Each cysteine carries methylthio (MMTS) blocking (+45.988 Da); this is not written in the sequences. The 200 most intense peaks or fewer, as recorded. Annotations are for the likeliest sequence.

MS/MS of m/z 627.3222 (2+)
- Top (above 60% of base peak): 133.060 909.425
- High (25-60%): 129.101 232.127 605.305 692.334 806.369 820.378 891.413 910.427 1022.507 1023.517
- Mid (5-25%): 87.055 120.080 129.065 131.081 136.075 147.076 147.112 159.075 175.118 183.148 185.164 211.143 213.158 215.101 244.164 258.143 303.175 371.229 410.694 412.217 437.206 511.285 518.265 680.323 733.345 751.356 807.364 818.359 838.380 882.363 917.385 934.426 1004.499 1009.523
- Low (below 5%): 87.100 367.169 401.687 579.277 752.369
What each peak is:
133.060	y(1) +N
232.127	y(2) +V
579.277	b(5)
680.323	b(6) +T
751.356	b(7) +A
838.380	b(8) +S
909.425	b(9) +A
1022.507	b(10) +L
215.101	y(2)-NH3
733.345	b(7)-H2O
820.378	b(8)-H2O
410.694	b(8)-H2O²⁺
891.413	b(9)-H2O
1004.499	b(10)-H2O
131.081	int SA-CO
159.075	int SA
185.164	int LV-CO
213.158	int LV
371.229	int SALV
87.055	imm. N
136.075	imm. Y
910.427	b(9) M+1
1023.517	b(10) M+1
Proposed peptides:
1. KYESATASALVN (confidence 99%)
PTMs: none; Molecular formula: C54H88N14O20; Theoretical neutral mass: 1252.6299 Da; Error: -0.1 ppm; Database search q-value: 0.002; Protein match: Small ribosomal subunit protein uS15 (RPS13, P05756); Observed mass: 1252.630 Da; Termini: one end was not made by the enzyme

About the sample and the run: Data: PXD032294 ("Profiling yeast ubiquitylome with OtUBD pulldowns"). Sampled organism(s): Saccharomyces cerevisiae. The sample: material: whole cell lysate, affinity pulldown eluate; medium: YPD; time: mid-exponential phase. The digest was prepared with trypsin. Instrument: Q Exactive.